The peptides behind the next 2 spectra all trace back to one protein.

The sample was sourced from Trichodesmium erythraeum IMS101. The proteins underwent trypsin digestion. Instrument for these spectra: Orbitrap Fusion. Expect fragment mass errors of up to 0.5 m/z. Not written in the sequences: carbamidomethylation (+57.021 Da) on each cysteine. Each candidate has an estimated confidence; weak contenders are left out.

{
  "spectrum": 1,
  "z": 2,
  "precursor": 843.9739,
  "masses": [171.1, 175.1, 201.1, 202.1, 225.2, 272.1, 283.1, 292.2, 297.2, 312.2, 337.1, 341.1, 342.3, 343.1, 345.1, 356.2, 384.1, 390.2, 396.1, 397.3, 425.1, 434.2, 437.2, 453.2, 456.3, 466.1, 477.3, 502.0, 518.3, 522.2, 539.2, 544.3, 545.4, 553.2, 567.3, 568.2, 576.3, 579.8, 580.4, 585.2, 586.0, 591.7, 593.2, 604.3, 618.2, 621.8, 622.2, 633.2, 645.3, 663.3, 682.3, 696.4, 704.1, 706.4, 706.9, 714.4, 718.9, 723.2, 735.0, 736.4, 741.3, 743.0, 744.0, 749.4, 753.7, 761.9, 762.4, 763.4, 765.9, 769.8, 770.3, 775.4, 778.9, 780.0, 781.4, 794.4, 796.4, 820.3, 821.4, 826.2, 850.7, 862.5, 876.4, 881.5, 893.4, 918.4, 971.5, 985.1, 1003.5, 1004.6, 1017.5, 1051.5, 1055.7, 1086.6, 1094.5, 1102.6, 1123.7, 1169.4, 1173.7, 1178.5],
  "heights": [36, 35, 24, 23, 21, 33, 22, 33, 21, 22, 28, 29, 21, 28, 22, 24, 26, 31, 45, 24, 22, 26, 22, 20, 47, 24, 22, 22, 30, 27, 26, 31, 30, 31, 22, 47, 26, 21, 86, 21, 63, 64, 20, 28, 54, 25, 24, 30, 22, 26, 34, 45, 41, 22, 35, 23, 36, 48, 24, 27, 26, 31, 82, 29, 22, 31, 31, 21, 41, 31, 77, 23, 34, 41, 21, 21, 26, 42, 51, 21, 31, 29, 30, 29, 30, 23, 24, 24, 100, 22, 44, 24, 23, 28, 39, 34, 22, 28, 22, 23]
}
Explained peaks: 272.1: b_3; 343.1: b_4; 390.2: y_4; 477.3: y_5; 567.3: b_7-H2O; 568.2: b_7-NH3; 576.3: y_6; 585.2: b_7; 663.3: y_7; 741.3: b_9; 762.4: y_8; 794.4: b_10-H2O; 1003.5: y_11; 1004.6: y_11 iso1; 1102.6: y_12; 1173.7: y_13
Proposed sequence: SAIANGAVGAIVSVSAATK, 98%

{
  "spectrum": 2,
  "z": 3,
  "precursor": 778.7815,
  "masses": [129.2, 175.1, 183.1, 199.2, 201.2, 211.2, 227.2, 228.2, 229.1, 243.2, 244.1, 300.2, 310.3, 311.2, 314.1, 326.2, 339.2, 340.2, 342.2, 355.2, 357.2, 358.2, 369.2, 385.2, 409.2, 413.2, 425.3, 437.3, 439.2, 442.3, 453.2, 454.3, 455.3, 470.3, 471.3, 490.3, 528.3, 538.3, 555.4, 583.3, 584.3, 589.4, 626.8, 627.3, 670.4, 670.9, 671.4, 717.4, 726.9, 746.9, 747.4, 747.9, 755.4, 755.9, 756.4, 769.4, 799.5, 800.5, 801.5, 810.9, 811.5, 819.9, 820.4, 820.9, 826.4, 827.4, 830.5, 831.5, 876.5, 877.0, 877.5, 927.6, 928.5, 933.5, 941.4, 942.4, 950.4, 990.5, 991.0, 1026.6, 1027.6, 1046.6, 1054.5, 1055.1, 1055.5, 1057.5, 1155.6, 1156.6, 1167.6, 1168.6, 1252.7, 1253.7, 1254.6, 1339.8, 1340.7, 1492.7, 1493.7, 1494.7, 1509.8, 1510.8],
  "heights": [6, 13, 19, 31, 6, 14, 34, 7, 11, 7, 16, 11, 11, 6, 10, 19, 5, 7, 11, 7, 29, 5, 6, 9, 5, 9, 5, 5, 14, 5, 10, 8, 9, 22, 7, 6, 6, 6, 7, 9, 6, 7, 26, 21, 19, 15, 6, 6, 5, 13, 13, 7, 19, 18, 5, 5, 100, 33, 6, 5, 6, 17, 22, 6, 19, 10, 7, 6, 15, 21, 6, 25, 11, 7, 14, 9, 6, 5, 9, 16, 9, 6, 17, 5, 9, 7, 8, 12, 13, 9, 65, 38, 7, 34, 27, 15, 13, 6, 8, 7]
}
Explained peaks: 175.1: y_1; 199.2: a_2; 227.2: b_2; 355.2: b_3; 453.2: b_4-NH3; 470.3: b_4; 471.3: b_4 iso1; 490.3: y_4; 555.4: a_5; 583.3: b_5; 589.4: y_5; 626.8: y_11^2; 670.4: y_12^2; 726.9: y_13^2; 755.4: y_14^2; 799.5: y_7; 800.5: y_7 iso1; 810.9: y_15-H2O^2; 820.4: y_15^2; 877.0: y_16^2; 927.6: y_8; 928.5: y_8 iso1; 933.5: y_17^2; 991.0: y_18^2; 1026.6: y_9; 1027.6: y_9 iso1; 1054.5: y_19^2; 1155.6: y_10; 1252.7: y_11; 1253.7: y_11 iso1; 1339.8: y_12; 1340.7: y_12 iso1; 1509.8: y_14; 1510.8: y_14 iso1
Proposed sequence: ILQDILEGISPEVKPLVISDR, 99%

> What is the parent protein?
UDP-N-acetylmuramoyl-L-alanyl-D-glutamate--2,6-diaminopimelate ligase (murE, Q10X66).

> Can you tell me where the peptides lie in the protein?
SAIANGAVGAIVSVSAATK (68-86), ILQDILEGISPEVKPLVISDR (433-453).

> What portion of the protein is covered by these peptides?
40 of 509 residues covered (8%).